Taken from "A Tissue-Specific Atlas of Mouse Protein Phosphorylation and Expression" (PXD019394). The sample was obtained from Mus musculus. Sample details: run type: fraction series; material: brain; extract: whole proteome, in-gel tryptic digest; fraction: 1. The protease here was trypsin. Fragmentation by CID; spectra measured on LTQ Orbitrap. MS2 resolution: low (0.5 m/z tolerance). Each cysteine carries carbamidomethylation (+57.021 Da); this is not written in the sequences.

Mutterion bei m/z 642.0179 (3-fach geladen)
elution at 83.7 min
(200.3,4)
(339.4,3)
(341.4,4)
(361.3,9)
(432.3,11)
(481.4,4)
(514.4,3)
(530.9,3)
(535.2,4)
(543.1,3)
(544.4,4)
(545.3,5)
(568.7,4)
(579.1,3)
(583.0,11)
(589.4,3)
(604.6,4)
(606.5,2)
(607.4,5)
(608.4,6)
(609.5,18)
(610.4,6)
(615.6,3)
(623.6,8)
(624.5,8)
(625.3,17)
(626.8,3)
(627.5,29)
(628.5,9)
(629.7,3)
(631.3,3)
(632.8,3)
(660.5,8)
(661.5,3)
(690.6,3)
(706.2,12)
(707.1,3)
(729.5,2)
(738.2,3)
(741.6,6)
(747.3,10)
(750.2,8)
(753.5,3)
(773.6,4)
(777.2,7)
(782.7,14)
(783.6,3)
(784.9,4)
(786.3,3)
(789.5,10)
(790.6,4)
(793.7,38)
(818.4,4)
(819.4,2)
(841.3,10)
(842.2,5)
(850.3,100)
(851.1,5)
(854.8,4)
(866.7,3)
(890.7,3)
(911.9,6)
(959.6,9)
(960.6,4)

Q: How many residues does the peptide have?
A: Residues: 18.

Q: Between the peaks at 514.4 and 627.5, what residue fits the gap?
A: Here the gap is 113.1, a match for leucine or isoleucine (L/I) with its residue mass of 113.1.

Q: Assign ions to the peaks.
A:
ion	m/z
y3	361.3
y4	432.3
y5	545.3
y6	660.5
y7	789.5
y9	959.6
y10^2	544.4
y13^2	706.2
y14^2	741.6
y16^2	841.3
b5	514.4
b6	627.5
b14^2	747.3
b15^2	782.7
b6-H2O	609.5
b6-H2O isotope	610.4
b6 isotope	628.5
y6 isotope	661.5
y7 isotope	790.6
y9 isotope	960.6

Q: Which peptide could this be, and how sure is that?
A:
  LETVALPLQGLEDLAADR (high)

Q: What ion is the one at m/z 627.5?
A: You are looking at b6 at m/z 627.5, which corresponds to the first 6 residues (LETVAL), charge 1+.

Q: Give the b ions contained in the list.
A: b5, b6, b14 and b15.

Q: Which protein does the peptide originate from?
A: Microtubule-actin cross-linking factor 1, isoforms 1/2/3/4 (Macf1, Q9QXZ0), residues 4731 to 4748.